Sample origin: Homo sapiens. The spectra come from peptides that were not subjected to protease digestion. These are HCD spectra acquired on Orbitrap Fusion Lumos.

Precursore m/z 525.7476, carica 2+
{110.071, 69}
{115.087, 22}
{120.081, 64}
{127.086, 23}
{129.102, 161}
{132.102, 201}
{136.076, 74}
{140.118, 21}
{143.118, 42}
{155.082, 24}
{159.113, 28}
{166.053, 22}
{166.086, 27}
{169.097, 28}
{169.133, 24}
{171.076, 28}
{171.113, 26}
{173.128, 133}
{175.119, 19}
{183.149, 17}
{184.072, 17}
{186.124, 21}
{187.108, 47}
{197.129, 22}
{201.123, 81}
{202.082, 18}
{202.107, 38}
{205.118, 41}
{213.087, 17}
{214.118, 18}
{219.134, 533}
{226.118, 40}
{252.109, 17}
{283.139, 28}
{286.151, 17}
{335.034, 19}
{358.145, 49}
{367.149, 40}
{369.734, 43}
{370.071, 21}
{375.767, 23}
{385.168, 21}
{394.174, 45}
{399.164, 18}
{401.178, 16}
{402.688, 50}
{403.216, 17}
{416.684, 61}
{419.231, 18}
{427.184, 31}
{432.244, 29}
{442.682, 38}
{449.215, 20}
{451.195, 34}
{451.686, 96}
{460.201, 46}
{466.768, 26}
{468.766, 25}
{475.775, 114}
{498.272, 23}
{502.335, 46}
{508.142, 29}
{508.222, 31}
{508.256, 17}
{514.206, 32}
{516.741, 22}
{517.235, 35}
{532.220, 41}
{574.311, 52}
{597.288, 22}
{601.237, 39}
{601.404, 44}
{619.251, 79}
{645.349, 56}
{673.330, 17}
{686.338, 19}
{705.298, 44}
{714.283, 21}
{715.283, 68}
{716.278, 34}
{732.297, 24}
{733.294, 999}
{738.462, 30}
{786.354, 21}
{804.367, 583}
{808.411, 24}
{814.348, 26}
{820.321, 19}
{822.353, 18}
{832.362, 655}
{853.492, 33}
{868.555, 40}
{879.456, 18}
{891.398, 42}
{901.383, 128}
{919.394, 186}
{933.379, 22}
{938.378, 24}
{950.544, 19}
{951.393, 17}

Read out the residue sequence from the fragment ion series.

Taking the precursor at m/z 525.7476 with its charge of 2+, we get a neutral mass of 1049.481 Da.

Series: y; read from: C-terminus; start: water plus a proton (19.018):
y1 132.102: +113.084 = L/I
y2 219.134: +87.032 = S
y4 432.244: +213.110 = a mass that would fit G + R, or N + V
Interval from the last y ion to the full peptide (MH+): 618.24 = a gap, not read here

For the b series, read from the N-terminus and start from a proton (1.007):
b2 286.151: +285.144 = a mass that would fit E + R, or V + W
b3 401.178: +115.027 = D
b4 532.220: +131.042 = M
b5 619.251: +87.031 = S
b6 733.294: +114.043 = N
b7 832.362: +99.068 = V
b8 919.394: +87.032 = S
Delta mass, final b ion to full peptide (MH+ minus water): 113.08 = L/I

These singly charged ions give only part of the sequence: [285.144 Da]DMSNVSL. Each L may be isoleucine.

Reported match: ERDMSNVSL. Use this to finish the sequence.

ER accounts for the 285.144 gap (calc. 285.144).
The whole peptide comes to 1049.481 Da, against 1049.481 measured.

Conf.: confident
Labelled peaks: 132.102 y1 | 219.134 y2 | 432.244 y4 | 286.151 b2 | 401.178 b3 | 532.220 b4 | 619.251 b5 | 733.294 b6 | 367.149 b6++ | 832.362 b7 | 416.684 b7++ | 919.394 b8 | 460.201 b8++ | 201.123 y2-H2O | 514.206 b4-H2O | 601.237 b5-H2O | 715.283 b6-H2O | 358.145 b6-H2O++ | 814.348 b7-H2O | 901.383 b8-H2O | 451.195 b8-H2O++ | 451.686 b8-NH3++ | 705.298 a6 | 804.367 a7 | 891.398 a8 | 516.741 prec-H2O++ | 517.235 prec-NH3++ | 159.113 internal VS-CO | 169.097 internal VS-H2O | 184.072 internal SN-H2O | 186.124 internal NV-CO | 187.108 internal VS | 202.082 internal SN | 214.118 internal NV